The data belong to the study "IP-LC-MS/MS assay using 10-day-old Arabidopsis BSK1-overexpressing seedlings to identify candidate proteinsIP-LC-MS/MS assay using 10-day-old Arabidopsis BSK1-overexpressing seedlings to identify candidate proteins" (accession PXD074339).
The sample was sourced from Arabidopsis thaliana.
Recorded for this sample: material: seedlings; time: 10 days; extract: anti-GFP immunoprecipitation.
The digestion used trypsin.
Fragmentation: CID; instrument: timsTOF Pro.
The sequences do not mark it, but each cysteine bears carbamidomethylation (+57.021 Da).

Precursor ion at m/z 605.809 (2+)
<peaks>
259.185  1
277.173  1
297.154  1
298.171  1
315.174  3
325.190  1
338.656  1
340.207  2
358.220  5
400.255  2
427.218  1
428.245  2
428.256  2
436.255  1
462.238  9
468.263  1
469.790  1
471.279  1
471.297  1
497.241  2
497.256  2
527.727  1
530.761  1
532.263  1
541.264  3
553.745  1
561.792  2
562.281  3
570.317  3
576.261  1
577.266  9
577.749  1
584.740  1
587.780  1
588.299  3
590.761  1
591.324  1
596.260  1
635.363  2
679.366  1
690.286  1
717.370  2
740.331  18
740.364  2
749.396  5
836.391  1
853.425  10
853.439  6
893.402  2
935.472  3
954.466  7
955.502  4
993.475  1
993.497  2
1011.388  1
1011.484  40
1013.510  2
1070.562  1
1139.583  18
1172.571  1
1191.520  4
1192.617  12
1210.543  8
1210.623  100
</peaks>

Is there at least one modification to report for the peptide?
Nope.

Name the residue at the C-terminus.
Arginine, i.e. R.

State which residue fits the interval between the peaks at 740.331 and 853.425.
The observed gap, 113.094, agrees with the residue mass of leucine or isoleucine (L/I), 113.084.

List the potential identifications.
1. AKGTLYDGETR [99%]

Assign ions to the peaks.
y_4 (462.238), y_5 +D (577.266), y_6 +Y (740.331), y_7 +L (853.425), y_8 +T (954.466), y_9 +G (1011.484), y_10 +K (1139.583), b_5 (471.297), b_7 +YD (749.396), y_7-NH3 (836.391), y_9-H2O (993.475), y_9-H2O²⁺ (497.241), precursor (1210.623)

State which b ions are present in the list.
b5 and b7.

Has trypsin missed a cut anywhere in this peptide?
Total missed: 1 (after K2).

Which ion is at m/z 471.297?
mz=471.297; ion=b_5; description=the first 5 residues (AKGTL), charge 1+